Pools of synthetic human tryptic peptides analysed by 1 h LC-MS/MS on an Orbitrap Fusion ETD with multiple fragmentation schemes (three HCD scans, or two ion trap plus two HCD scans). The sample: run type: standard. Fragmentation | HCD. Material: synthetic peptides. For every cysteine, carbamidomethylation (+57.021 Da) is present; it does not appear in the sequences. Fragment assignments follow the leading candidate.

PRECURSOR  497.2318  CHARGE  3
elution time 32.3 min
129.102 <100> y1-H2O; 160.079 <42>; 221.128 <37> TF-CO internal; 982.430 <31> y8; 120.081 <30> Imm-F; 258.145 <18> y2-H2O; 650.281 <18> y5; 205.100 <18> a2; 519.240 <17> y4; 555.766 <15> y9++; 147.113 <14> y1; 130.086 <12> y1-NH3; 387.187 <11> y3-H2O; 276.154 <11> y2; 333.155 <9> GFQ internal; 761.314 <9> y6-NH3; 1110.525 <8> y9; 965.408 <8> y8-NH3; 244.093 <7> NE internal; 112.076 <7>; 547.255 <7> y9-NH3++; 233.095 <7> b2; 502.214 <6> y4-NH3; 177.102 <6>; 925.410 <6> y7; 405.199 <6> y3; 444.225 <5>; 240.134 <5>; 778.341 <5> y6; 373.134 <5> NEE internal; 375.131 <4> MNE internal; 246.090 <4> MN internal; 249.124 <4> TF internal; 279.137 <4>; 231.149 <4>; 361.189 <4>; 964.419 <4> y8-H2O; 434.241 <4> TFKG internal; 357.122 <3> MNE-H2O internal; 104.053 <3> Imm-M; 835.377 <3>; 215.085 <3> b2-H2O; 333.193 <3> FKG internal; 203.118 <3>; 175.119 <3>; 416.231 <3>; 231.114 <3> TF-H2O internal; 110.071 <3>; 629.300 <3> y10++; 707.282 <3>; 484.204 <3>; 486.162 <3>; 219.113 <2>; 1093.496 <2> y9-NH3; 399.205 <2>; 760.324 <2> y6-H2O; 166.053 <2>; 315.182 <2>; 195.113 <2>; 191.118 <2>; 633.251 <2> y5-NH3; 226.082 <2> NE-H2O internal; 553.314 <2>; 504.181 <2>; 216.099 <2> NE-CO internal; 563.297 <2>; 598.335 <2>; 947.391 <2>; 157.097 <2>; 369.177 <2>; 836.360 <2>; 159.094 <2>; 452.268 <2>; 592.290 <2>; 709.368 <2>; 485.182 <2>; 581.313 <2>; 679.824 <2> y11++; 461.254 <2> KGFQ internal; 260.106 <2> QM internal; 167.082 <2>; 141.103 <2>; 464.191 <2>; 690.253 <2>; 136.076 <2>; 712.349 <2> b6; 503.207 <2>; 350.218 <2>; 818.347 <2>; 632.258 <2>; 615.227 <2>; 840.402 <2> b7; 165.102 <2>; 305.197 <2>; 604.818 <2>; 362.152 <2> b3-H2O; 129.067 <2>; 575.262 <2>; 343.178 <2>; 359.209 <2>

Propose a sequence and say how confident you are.
* MTFKGFQMNEEK: 99%

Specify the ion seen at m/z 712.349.
The peak at m/z 712.349 belongs to b6, i.e. the first 6 residues (MTFKGF), charge 1+.

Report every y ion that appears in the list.
y1, y2, y3, y4, y5, y6, y7, y8, y9, y10 and y11.